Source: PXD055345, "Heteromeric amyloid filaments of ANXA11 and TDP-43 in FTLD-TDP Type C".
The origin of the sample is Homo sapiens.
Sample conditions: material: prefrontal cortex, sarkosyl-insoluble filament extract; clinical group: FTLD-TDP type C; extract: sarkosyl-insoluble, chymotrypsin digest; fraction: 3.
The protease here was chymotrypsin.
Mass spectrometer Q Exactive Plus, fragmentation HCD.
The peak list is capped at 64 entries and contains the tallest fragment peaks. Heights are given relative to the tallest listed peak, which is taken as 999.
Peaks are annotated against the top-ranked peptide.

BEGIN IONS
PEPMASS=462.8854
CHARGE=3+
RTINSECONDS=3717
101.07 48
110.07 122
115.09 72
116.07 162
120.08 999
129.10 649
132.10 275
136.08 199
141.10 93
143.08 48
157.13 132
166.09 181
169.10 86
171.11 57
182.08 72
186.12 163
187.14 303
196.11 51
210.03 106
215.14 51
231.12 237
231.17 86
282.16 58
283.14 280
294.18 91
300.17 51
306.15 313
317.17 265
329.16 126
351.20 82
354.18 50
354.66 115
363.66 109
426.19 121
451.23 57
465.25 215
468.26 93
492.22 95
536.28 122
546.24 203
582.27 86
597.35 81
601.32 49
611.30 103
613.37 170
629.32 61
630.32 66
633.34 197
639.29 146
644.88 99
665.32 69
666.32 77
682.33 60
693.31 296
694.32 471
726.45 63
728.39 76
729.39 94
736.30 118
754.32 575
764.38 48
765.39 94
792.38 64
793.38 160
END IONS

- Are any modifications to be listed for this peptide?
  No modifications to list.

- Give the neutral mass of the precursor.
  The expression (m/z − 1.00728) × 3 evaluates to 1385.634 Da.

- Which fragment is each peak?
  imm F (120.08) | imm Y (136.08) | y1 (166.09) | internal-PAN (283.14) | y2 (294.18) | internal-NGK (300.17) | y6^2+ (317.17) | b3 (329.16) | y3 (351.20) | b7^2+ (426.19) | y4 (465.25) | internal-PANGK (468.26) | b4 (492.22) | y5 (536.28) | internal-DRYF (582.27) | a5 (611.30) | y6 (633.34) | b5 (639.29) | y11^2+ (665.32) | b6-18 (736.30) | b6 (754.32)

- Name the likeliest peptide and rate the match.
  GDRYFDPANGKF
Probability: 99%

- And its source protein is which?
  Elongation factor 2 (EEF2, P13639), residues 262 to 273.

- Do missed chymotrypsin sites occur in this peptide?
  2 missed, following Y4 and F5.